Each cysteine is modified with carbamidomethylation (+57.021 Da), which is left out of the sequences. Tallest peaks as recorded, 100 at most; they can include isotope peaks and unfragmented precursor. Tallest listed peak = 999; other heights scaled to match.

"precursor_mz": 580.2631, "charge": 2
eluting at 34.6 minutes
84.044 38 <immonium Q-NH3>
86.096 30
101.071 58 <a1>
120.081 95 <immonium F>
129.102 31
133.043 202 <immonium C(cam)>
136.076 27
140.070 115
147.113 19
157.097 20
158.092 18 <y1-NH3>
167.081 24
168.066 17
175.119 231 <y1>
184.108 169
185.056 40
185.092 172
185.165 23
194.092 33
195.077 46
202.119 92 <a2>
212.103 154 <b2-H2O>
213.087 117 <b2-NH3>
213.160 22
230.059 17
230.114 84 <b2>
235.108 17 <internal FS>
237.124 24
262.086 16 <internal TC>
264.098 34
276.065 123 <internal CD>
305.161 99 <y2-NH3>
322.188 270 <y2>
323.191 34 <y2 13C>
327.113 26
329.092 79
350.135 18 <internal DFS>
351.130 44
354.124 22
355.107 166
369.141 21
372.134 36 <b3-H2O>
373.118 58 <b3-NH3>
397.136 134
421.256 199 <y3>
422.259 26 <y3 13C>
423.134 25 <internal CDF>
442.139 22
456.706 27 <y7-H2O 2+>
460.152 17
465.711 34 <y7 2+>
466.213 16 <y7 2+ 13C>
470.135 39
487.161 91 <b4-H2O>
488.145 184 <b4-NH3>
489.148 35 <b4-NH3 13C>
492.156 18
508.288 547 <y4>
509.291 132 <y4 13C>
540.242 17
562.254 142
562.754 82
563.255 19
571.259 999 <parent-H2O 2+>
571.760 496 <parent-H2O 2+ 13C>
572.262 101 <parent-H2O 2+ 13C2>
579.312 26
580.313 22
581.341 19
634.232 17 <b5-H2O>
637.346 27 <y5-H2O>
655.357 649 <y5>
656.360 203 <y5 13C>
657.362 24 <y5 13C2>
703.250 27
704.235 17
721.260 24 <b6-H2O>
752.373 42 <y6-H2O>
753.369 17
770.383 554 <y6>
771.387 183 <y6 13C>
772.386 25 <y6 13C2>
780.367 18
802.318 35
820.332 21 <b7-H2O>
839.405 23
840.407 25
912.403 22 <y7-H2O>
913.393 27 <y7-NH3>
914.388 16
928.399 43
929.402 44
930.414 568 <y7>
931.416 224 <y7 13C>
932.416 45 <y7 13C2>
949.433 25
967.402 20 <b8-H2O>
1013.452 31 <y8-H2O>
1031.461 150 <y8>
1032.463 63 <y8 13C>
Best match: QTCDFSVFR, 99%
Molecular formula: C50H74N14O16S | Mass error: -1.0 ppm | Bond coverage: 8 of 8 | Observed mass: 1158.512 Da | Residues whose order the peaks leave open: none

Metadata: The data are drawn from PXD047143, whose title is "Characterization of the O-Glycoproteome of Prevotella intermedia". The sample was prepared from Prevotella intermedia ATCC 25611 = DSM 20706. Sample details: strain: ATCC 25611. Proteins were proteolysed with trypsin. Measurements were performed with Orbitrap Fusion Lumos as the instrument.